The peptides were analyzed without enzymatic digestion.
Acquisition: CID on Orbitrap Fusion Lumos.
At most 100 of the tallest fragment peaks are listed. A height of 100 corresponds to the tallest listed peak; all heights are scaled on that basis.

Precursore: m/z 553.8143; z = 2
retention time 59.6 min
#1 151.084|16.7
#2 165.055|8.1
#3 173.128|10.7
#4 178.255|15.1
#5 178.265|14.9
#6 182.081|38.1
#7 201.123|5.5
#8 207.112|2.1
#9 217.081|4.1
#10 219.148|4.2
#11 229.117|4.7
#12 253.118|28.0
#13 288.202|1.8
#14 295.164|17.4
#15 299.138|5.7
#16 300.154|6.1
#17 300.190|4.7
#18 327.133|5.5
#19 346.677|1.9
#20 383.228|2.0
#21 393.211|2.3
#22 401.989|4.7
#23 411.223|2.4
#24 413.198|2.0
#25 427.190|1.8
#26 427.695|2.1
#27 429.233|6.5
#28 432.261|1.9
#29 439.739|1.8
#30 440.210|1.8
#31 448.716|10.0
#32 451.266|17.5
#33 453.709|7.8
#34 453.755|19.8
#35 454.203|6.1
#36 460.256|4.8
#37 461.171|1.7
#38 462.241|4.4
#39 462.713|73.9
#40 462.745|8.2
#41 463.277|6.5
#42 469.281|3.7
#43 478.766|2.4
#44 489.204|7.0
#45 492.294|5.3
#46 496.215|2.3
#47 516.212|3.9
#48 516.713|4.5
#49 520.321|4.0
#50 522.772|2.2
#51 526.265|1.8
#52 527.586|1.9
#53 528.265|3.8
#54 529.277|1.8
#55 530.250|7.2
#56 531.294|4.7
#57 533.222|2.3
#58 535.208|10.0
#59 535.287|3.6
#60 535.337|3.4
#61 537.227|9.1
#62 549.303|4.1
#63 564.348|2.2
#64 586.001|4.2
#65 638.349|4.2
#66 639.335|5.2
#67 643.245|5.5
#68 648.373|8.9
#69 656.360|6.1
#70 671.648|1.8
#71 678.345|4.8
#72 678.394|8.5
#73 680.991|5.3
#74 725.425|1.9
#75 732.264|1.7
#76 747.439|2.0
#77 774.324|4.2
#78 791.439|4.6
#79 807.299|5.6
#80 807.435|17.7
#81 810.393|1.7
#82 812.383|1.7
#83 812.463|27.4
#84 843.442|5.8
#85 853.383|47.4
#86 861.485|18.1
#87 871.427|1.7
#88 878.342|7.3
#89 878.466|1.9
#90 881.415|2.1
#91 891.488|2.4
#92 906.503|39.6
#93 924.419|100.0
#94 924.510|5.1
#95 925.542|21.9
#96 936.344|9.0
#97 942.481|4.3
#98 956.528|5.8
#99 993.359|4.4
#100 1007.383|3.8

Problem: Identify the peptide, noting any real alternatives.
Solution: SIVENIRIY
Match confidence: high

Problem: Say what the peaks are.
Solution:
182.081: y_1
295.164: y_2
451.266: y_3
564.348: y_4
678.394: y_5
807.435: y_6
906.503: y_7
453.755: y_7++
201.123: b_2
300.190: b_3
429.233: b_4
656.360: b_6
812.463: b_7
925.542: b_8
463.277: b_8++
411.223: b_4-H2O
638.349: b_6-H2O
639.335: b_6-NH3
173.128: a_2